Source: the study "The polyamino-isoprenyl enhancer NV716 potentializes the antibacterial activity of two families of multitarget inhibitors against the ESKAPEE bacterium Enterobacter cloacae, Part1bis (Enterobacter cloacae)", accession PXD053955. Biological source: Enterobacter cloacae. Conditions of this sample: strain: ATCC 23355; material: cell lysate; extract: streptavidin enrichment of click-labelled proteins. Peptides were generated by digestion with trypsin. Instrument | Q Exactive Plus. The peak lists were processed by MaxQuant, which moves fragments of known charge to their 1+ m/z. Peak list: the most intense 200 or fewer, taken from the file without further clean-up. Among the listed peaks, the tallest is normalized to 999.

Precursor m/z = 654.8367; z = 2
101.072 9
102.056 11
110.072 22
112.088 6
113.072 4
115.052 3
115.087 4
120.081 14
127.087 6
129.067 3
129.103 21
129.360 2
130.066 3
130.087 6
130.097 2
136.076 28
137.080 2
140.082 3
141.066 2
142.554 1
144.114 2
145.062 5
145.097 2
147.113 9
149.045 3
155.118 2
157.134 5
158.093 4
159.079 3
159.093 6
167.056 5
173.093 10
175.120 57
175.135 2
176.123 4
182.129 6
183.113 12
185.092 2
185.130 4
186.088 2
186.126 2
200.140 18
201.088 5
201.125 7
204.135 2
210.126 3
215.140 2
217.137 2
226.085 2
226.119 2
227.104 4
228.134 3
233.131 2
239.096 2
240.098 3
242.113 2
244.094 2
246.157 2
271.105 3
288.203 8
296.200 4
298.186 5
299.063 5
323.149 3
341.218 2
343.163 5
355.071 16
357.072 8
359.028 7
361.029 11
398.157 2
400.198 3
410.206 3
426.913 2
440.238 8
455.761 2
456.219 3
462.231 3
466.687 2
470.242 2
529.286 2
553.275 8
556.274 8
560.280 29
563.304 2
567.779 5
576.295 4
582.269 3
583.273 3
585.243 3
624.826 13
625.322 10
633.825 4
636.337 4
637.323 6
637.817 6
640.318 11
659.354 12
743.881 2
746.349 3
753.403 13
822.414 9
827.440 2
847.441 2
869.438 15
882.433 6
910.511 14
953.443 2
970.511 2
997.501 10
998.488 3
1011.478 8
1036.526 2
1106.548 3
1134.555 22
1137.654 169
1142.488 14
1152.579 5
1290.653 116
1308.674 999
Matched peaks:
ion	m/z
y1+	175.120
y3+	440.238
y5+	640.318
y6+	753.403
b2+	298.186
b4+	556.274
b7+	869.438
b8+	997.501
b9+	1134.555
b9++	567.779
y1-NH3+	158.093
b3-NH3+	410.206
prec+	1308.674
immonium Q	101.072
immonium E	102.056
immonium H	110.072
immonium R-NH3	112.088
y1+ M+1	176.123
Proposed peptide: [Formyl]-LREEIAEQHR
Certainty: 0.35